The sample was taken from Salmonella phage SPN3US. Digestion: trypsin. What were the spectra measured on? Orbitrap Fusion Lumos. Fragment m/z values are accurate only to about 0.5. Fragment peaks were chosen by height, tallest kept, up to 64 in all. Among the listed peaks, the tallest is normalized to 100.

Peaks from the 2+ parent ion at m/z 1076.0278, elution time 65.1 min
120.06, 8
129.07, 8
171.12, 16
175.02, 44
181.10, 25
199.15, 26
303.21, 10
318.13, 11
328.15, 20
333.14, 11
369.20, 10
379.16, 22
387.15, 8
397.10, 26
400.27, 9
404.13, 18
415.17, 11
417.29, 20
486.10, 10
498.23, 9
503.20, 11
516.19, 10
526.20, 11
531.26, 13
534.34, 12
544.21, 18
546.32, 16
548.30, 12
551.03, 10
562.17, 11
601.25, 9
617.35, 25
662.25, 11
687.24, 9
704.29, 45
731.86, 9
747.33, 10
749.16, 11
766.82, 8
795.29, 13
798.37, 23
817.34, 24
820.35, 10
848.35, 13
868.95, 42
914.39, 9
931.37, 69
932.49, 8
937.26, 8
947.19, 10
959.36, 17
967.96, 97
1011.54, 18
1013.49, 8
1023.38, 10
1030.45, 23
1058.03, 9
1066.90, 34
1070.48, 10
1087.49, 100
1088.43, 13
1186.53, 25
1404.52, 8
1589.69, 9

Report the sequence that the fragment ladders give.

Charge 2+ and m/z 1076.0278 put the neutral mass of the precursor at 2150.041 Da.

y series read C-terminus first; origin at water plus a proton (19.018):
y1 175.02: +156.00 = R
y2 303.21: +128.19 = K/Q
y3 417.29: +114.08 = N
y4 546.32: +129.03 = E
y5 617.35: +71.03 = A
y6 704.29: +86.94 = S
y7 817.34: +113.05 = L/I
y8 931.37: +114.03 = N
y9 1030.45: +99.08 = V
y10 1087.49: +57.04 = G
y11 1186.53: +99.04 = V
y? 1404.52: +217.99 = a gap, perhaps A + F, or A + M(+15.99), or M + S
y? 1589.69: +185.17 = a gap, perhaps A + N, or G + K/Q
What remains between the final y ion and the whole peptide (MH+)? 561.36 = an unread stretch

Take a proton (1.007) as the start and read the b series from the N-terminus:
b? 415.17: +414.16 = an unread stretch
b? 562.17: +147.00 = F
b? 747.33: +185.16 = a gap, perhaps A + N, or G + K/Q

Partial sequence: (414.16 Da)F(185.16 Da)(217.99 Da)VGVNLSAEN(K/Q)R. Mass does not tell L from I, so L stands for either.

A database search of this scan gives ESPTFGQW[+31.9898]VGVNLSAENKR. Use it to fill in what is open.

414.16: ESPT, 414.175 by calculation
185.16: GQ, 185.080 by calculation
217.99: W[+31.9898], 218.069 by calculation
Total: 2150.039 Da calculated, 2150.041 Da from the precursor.

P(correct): 90%
Fragment assignments:
ion	m/z
y1	175.02
y2	303.21
y3	417.29
y4	546.32
y5	617.35
y6	704.29
y7	817.34
y8	931.37
y9	1030.45
y9²⁺	516.19
y10	1087.49
y11	1186.53
y12	1404.52
y13²⁺	766.82
y14	1589.69
y14²⁺	795.29
y15²⁺	868.95
y17²⁺	967.96
y18²⁺	1011.54
b4	415.17
b5	562.17
b7	747.33
y6-NH3	687.24
y8-NH3	914.39
y9-NH3	1013.49
y10-NH3	1070.48
b4-H2O	397.10
b6-H2O	601.25
a4	387.15
a8	937.26
b5-H2O or y10²⁺	544.21
prec-H2O²⁺	1066.90
imm F	120.06
y8 13C	932.49
y10 13C	1088.43